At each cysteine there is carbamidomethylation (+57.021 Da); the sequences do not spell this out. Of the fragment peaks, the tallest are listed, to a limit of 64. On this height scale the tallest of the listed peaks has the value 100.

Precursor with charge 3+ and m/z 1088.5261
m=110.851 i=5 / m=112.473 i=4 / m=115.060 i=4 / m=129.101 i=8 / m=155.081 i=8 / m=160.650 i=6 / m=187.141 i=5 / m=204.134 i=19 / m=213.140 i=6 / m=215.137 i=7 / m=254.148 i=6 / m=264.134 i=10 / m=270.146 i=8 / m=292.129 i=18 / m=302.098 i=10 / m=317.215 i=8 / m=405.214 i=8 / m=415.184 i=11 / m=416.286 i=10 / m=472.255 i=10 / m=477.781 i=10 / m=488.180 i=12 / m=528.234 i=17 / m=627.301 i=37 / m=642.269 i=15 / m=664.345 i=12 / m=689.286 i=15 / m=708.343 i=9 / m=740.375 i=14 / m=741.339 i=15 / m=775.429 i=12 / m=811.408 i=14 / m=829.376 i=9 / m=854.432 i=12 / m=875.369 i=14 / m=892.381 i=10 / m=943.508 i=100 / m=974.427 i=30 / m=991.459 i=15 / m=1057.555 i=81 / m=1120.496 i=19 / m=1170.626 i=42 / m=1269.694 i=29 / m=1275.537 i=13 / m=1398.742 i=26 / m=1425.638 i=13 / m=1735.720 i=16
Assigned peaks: 129.101 = y1-H2O, 204.134 = y2, 215.137 = internal TI, 264.134 = a2, 270.146 = internal PAT, 292.129 = b2, 302.098 = internal N[Deamidated]GE, 317.215 = y3, 405.214 = b3, 415.184 = internal IN[Deamidated]GE, 416.286 = y4, 472.255 = y9^2, 488.180 = internal N[Deamidated]GEW, 627.301 = internal PATEEV, 689.286 = b6-NH3, 775.429 = y7, 875.369 = b7-NH3, 892.381 = b7, 943.508 = y9, 974.427 = b8-NH3, 991.459 = b8, 1057.555 = y10, 1120.496 = b9, 1170.626 = y11, 1269.694 = y12, 1398.742 = y13, 1735.720 = b15-NH3
Likeliest peptide: QYIN[Deamidated]GEWVESNSNETIEVINPATEEVIGK
Chance of being right: 95%
Lower-ranked matches: -
Modified residues: deamidation on N4; Calculated monoisotopic mass: 3262.5517 Da; Share of listed intensity explained: 75%; Species: Staphylococcus aureus; Order not fixed by the main ion series: Q1-Y2, N4-W7, S10-I16, P21-A22, T23-E25, G28-K29

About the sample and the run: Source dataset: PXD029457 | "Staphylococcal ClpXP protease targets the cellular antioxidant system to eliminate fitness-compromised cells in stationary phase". Sample from Staphylococcus aureus. The peptides result from digestion with trypsin. Data acquired on Orbitrap Fusion Lumos.